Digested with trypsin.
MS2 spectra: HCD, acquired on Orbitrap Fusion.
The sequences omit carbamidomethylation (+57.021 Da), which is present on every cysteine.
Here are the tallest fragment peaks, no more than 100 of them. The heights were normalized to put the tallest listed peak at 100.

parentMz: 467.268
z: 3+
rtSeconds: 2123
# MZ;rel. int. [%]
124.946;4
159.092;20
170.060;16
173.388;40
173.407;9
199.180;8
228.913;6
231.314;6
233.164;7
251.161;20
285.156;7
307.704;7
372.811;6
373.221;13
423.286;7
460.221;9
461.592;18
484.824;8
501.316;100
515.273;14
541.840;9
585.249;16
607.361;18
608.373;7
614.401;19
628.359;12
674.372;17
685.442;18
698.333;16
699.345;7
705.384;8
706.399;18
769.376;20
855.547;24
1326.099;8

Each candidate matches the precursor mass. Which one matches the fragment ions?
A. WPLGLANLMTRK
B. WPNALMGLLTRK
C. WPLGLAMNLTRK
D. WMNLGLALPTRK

Choice D (WMNLGLALPTRK).

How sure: confident
Fragment ions: 501.316 y4; 855.547 y8; 251.161 y4^2+; 769.376 b7-17; 159.092 imm W; 614.401 y5; 685.442 y6; 461.592 parent-17^3+; 607.361 y11^2+; 698.333 b6-17; 585.249 b5-17; 541.840 y10^2+; 484.824 y9^2+; 285.156 internal-NLG; 307.704 y5^2+